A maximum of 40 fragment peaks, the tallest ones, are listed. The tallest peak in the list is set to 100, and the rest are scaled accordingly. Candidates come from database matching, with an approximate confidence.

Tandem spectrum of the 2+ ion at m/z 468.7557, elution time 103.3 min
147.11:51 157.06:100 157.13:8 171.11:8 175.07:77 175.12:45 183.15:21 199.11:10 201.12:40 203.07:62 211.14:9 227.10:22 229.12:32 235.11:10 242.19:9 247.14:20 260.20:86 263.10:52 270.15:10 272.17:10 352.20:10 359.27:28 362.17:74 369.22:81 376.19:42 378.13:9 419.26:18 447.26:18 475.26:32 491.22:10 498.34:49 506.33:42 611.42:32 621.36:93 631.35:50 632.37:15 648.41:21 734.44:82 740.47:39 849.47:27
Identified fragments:
  621.36 y5
  260.20 y2
  734.44 y6
  175.07 a2
  362.17 int. DFV
  203.07 b2
  147.11 y1
  376.19 int. IDF
  506.33 y4
  359.27 y3
  849.47 y7
  491.22 int. DIDF
  242.19 y2-H2O
Possible sequences:
* SDIDFVLK, 99%
Molecular formula: C43H69N9O14
Calculated mass: 935.4964 Da
Precursor error: +0.5 ppm
Matched intensity: 47%
Bond coverage: 7 of 7
Protein: Cell wall surface anchor family protein (Bd0704, Q6MPY4)
Residues: 219-226
Organism: Bdellovibrio bacteriovorus
Observed mass: 935.497 Da
Order taken from the database: none

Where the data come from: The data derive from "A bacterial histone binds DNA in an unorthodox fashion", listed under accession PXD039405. Sample conditions: organism: Bdellovibrio bacteriovorus; material: cells; extract: whole cell extract; method: Q Exactive, HCD, 120 min gradient. Digestion: trypsin. Note that fragmentation was by HCD.